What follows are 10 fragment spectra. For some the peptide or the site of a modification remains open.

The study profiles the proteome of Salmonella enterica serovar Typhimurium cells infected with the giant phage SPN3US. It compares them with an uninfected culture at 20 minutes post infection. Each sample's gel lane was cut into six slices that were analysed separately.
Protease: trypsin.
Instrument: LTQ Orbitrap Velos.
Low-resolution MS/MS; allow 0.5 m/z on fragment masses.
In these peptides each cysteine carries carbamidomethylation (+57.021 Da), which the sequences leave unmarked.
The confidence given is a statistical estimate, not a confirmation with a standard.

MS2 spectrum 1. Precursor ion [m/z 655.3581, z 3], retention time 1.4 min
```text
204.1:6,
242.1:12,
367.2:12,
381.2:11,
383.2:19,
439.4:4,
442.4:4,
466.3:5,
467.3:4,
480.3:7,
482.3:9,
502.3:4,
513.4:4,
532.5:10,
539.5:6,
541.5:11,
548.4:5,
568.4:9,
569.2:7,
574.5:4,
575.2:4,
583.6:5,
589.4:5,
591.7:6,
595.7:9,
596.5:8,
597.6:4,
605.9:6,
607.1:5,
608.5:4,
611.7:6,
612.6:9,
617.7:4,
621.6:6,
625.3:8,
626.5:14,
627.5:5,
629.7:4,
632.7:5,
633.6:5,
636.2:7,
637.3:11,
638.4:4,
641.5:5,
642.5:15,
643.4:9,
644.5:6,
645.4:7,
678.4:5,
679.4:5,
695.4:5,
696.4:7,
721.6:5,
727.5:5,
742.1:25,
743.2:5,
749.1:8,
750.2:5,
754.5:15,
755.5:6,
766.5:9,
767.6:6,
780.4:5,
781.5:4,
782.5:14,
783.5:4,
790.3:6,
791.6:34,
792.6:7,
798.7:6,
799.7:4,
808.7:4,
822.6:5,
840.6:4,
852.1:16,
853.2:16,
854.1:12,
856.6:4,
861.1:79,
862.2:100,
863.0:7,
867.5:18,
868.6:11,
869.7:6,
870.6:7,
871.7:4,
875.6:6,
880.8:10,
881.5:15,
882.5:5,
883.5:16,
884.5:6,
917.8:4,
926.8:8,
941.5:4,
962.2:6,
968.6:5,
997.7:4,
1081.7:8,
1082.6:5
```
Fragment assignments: no assignments
Proposed peptide: unidentified

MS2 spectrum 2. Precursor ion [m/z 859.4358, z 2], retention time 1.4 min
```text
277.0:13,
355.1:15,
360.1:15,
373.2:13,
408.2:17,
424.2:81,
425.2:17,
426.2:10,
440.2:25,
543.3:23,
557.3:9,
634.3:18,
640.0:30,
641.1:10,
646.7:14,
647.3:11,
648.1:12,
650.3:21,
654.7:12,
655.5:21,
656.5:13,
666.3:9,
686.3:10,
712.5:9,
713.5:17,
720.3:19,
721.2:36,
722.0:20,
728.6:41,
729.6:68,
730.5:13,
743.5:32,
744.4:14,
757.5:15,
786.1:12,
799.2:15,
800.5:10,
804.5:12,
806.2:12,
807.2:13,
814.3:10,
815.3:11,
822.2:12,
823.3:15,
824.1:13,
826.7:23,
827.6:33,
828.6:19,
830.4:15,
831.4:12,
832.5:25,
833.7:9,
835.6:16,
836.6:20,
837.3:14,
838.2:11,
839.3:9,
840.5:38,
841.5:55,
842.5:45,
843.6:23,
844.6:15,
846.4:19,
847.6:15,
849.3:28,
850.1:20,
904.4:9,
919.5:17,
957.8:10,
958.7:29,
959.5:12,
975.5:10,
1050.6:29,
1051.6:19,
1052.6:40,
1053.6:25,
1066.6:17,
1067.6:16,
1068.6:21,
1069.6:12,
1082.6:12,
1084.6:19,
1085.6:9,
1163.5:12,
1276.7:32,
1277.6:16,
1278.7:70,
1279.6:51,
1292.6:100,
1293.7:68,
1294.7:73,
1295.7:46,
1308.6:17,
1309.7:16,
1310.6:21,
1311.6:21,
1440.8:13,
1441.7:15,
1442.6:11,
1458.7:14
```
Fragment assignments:
ion	m/z
y3 +EPK	373.2
y5 +AV	543.3
y7 +SI	743.5
y10 +PVI	1052.6
y12 +P[Oxidation]E	1294.7
y12^2	648.1
y13 +F	1441.7
y14^2 +E	786.1
b2 +M[Oxidation]E	277.0
b3 +F	424.2
b5 +P[Oxidation]E	666.3
b8 +PVI	975.5
y3-18	355.1
b3 iso1	425.2
y7 iso1	744.4
y10 iso1	1053.6
y12 iso1	1295.7
y13 iso1	1442.6
Proposed peptide: M[Oxidation]EFP[Oxidation]EPVISIAVEPK [low, 50%]; else M[Oxidation]EFPEP[Oxidation]VISIAVEPK [very low, 20%]
Same sequence; the site is what is uncertain.

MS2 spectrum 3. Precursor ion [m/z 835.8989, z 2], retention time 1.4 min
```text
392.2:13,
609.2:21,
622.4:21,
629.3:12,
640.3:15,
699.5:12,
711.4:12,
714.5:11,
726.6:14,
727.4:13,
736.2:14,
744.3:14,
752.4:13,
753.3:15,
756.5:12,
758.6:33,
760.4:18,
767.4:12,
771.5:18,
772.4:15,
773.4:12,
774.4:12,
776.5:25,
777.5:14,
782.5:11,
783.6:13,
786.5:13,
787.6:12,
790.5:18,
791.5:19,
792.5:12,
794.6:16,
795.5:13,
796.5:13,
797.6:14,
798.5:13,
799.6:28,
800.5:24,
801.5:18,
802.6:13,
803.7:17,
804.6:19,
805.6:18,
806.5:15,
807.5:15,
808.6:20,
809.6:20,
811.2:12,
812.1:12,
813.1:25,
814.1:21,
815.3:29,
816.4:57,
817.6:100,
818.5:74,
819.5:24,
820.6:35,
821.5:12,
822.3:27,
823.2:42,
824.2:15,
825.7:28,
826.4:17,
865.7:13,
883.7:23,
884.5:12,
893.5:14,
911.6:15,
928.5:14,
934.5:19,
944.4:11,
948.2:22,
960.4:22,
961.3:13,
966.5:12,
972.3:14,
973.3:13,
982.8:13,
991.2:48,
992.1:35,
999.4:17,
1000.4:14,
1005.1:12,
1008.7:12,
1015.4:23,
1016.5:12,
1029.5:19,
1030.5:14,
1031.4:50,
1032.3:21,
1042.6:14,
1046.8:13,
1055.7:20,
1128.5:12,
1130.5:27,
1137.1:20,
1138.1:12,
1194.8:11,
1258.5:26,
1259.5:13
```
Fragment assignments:
ion	m/z
y6	760.4
y8 +EA	960.4
y9 +A	1031.4
y10 +V	1130.5
y11 +Q	1258.5
b6	640.3
b7 +A	711.4
b9 +EA	911.6
b6-18	622.4
b8-18	822.3
y8 iso1	961.3
y9 iso1	1032.3
y11 iso1	1259.5
Proposed peptide: ELAVQVAEAM[Dioxidation]TDFSK [low, 50%]

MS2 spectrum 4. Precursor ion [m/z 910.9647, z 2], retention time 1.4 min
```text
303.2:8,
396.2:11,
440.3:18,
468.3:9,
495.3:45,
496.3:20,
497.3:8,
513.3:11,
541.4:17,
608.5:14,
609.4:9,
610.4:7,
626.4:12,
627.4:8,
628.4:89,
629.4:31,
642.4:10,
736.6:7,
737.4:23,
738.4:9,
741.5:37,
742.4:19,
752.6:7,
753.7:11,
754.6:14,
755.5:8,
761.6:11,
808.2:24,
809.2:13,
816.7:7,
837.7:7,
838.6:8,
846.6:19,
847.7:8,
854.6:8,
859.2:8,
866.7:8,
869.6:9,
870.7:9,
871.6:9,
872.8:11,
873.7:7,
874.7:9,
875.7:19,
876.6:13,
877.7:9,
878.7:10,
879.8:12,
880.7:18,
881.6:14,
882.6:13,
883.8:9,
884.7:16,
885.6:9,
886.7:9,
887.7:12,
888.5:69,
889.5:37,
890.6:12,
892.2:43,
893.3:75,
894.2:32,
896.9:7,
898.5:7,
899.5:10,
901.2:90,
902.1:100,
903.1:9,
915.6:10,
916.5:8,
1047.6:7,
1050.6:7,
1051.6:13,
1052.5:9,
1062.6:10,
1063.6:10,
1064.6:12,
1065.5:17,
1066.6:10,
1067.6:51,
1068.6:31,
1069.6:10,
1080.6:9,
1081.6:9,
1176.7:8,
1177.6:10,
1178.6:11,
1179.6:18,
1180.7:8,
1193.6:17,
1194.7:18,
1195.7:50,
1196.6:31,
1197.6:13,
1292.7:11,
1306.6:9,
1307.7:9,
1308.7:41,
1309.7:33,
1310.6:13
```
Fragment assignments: no assignments
Proposed peptide: none found

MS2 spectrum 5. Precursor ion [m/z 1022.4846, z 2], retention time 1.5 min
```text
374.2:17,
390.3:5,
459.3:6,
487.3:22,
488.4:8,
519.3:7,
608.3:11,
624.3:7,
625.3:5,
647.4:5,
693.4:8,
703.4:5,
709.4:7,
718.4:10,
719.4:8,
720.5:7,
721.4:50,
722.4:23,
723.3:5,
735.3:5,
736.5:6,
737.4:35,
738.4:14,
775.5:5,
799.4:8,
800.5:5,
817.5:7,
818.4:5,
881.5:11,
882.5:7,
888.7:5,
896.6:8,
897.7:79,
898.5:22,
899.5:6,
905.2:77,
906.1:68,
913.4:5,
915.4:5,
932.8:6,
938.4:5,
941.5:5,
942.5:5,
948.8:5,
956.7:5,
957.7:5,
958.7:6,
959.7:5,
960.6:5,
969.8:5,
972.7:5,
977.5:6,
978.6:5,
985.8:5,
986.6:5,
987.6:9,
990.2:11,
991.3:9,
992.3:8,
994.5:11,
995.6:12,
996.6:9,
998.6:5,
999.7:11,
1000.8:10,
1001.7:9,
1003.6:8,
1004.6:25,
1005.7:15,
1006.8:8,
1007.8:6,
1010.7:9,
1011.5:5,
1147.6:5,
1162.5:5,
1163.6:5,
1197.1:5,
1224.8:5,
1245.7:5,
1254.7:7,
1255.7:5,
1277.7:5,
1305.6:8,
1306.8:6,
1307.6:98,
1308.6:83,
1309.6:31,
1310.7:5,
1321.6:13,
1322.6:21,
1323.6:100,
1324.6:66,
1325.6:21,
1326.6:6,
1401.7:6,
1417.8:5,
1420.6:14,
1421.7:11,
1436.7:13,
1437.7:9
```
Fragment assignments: no assignments
Proposed peptide: no confident match

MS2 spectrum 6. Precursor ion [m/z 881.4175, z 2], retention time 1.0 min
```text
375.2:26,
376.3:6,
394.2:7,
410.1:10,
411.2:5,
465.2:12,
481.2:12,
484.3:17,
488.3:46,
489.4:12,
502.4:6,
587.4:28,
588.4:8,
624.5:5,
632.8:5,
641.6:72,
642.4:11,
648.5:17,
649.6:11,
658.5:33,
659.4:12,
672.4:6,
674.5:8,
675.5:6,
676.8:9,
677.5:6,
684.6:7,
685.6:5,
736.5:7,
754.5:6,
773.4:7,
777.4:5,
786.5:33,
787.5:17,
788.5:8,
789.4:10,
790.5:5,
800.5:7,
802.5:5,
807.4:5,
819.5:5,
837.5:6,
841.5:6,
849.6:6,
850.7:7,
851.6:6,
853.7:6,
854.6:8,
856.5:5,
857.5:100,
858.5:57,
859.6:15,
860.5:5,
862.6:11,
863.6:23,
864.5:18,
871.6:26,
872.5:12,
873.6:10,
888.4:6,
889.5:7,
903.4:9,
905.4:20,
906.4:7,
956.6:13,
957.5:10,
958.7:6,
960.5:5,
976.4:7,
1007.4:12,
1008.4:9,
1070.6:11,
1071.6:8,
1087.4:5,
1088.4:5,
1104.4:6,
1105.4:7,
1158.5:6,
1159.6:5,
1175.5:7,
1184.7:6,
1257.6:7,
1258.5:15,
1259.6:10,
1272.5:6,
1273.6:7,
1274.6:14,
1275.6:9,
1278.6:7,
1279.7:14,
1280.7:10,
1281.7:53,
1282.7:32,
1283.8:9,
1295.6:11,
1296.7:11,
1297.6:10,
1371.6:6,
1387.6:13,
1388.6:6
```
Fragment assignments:
ion	m/z
y3 +EAR	375.2
y4 +I	488.3
y5 +V	587.4
y6 +A	658.5
y7 +Q	786.5
y8 +A	857.5
y9 +V	956.6
y10 +N	1070.6
y11 +N	1184.7
b3 +YDD	394.2
b4 +A	465.2
b8	905.4
b9 +A	976.4
b10 +Q	1104.4
b11 +A	1175.5
b12 +V	1274.6
b13 +I	1387.6
y12-18	1279.7
b7-17	789.4
b8-17	888.4
b10-17	1087.4
b11-17	1158.5
b12-17	1257.6
y4 iso1	489.4
y5 iso1	588.4
y6 iso1	659.4
y7 iso1	787.5
b7-17 iso1	790.5
y8 iso1	858.5
b8 iso1	906.4
y9 iso1	957.5
y10 iso1	1071.6
b12 iso1	1275.6
b13 iso1	1388.6
Proposed peptide: YDDAP[Oxidation]NNVAQAVIEAR [moderate, 70%]

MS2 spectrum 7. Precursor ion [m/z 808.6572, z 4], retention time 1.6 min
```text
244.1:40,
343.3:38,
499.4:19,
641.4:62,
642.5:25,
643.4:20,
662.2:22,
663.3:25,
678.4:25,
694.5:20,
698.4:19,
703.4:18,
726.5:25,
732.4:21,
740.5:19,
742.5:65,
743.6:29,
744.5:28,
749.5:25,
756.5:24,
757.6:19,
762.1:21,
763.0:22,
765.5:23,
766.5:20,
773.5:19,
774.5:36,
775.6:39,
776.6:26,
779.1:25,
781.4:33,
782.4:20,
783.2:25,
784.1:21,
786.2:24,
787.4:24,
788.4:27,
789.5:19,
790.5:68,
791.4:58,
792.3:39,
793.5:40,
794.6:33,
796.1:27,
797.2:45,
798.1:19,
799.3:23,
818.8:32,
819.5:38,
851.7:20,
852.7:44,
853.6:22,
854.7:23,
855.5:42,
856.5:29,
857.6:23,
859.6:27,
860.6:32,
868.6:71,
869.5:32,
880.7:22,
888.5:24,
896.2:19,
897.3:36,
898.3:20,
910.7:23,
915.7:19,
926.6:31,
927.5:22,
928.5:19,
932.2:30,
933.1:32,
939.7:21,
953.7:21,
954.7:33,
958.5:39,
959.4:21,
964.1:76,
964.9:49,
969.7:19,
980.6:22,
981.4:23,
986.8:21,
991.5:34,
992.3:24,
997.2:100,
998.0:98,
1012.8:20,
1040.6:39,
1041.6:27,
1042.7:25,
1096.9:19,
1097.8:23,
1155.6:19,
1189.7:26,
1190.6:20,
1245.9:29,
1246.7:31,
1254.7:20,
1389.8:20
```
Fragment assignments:
ion	m/z
y2 +PK	244.1
y3 +V	343.3
y6 +GQI	641.4
y7 +T	742.5
y8 +L	855.5
y9 +A	926.6
y10 +N	1040.6
b8	790.5
b13^2	726.5
b15^2 +NA	818.8
b16^2 +V	868.6
b17^2 +G	897.3
b21^2	1096.9
b24^2 +NAL	1245.9
b16-18^2	859.6
y6 iso1	642.5
y7 iso1	743.6
y8 iso1	856.5
y9 iso1	927.5
y10 iso1	1041.6
Proposed peptide: HIGPDAAQQQEM[Dioxidation]LNAVGAQSLNALTGQIVPK [moderate, 80%]

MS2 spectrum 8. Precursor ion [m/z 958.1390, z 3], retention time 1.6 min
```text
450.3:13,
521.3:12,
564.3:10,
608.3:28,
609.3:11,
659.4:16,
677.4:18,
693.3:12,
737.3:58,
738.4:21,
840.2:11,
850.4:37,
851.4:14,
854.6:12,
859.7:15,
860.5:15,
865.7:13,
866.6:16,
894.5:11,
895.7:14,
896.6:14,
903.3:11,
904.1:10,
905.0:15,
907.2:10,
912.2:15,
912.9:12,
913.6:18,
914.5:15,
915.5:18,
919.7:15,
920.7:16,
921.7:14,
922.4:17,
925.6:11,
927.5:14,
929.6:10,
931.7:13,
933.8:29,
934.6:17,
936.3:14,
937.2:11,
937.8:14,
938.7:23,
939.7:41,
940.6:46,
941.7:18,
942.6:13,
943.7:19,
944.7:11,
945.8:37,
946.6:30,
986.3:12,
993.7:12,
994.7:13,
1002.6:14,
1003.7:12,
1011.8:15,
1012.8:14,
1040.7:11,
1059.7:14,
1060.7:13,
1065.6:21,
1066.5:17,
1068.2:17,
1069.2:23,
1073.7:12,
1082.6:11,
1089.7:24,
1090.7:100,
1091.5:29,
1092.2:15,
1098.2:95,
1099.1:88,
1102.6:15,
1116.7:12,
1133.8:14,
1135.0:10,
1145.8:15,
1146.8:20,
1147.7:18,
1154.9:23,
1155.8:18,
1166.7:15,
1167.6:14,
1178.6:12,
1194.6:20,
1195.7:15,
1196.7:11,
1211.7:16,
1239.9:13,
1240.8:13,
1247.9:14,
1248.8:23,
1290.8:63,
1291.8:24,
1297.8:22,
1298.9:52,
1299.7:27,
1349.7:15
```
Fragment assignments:
ion	m/z
y3 +FQR	450.3
y4 +A	521.3
y5 +S	608.3
y6 +E	737.3
y7 +I	850.4
y9 +SQ	1065.6
y10 +E	1194.6
y16^2	993.7
y18^2 +PL	1098.2
y22^2	1298.9
b5	564.3
b6 +I	677.4
b23^2	1349.7
b6-18	659.4
y5 iso1	609.3
y6 iso1	738.4
y7 iso1	851.4
y9 iso1	1066.5
y10 iso1	1195.7
Proposed peptide: LYTGEIPLFSH[Oxidation]YQIESQIESAFQR [low, 40%]; else LYTGEIP[Oxidation]LFSHYQIESQIESAFQR [very low, 30%]
Same sequence; the site is what is uncertain.

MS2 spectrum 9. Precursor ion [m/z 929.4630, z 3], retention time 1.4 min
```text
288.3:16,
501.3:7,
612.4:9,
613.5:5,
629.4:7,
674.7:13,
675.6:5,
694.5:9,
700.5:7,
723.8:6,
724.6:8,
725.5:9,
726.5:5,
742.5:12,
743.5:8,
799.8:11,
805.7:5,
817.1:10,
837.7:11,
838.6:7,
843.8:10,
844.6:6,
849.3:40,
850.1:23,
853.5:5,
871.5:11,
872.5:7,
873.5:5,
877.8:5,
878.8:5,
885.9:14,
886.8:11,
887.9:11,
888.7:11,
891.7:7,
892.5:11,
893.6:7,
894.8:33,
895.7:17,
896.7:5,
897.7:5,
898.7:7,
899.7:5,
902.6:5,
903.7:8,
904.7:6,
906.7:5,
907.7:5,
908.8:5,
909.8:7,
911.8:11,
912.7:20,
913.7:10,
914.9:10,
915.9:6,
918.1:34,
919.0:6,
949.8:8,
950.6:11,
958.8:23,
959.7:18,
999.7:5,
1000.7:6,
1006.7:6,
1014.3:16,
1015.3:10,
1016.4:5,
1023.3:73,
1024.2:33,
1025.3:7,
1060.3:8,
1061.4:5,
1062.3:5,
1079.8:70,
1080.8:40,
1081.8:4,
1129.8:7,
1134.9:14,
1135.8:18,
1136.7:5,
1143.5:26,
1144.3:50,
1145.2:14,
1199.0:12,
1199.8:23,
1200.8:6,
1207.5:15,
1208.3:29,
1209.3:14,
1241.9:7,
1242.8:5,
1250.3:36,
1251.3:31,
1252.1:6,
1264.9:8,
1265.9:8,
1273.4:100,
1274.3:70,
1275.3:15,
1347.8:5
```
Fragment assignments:
ion	m/z
y2 +IR	288.3
y5 +KYD	694.5
y10	1347.8
y11^2 +V	723.8
y13^2 +NI	837.7
y14^2 +N	894.8
y15^2 +Q	958.8
y16^2 +Q[Deamidated]	1023.3
y17^2 +L	1079.8
y18^2 +Q	1143.5
y19^2 +Q	1207.5
y20^2 +M	1273.4
y20^3	849.3
b4	501.3
b5 +Q	629.4
b6 +L	742.5
b7 +Q[Deamidated]	871.5
b20^2	1250.3
b7-18	853.5
b7 iso1	872.5
Proposed peptide: LQMQQLQ[Deamidated]QNNIVYFDLDKYDIR [very low, 30%]; else LQMQQLQQNN[Deamidated]IVYFDLDKYDIR [very low, 25%]; else LQMQQLQQN[Deamidated]NIVYFDLDKYDIR [very low, 25%]; else LQMQQLQQ[Deamidated]NNIVYFDLDKYDIR [very low, 20%]
Same sequence; the site is what is uncertain.

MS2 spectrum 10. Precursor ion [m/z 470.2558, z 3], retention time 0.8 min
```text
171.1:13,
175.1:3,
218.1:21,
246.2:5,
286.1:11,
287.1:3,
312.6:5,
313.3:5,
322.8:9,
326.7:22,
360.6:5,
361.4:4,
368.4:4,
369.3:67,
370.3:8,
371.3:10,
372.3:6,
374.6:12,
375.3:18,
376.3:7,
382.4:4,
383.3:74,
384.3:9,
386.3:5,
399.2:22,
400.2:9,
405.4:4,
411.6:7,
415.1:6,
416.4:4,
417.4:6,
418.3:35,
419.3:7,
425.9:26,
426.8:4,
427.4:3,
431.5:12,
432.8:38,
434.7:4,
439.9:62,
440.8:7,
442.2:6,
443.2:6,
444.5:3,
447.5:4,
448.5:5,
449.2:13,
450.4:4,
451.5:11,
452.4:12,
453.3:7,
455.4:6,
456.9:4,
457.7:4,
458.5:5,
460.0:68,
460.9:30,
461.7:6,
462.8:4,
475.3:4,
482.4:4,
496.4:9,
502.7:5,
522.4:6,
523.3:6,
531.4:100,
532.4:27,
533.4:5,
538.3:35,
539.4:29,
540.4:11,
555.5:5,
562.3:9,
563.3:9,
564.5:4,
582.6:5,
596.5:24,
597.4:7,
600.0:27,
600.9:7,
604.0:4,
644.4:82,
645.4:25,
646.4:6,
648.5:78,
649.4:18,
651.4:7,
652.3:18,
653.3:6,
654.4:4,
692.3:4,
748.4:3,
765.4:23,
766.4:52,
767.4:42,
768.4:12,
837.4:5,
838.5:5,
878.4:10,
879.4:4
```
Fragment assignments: no assignments
Proposed peptide: unidentified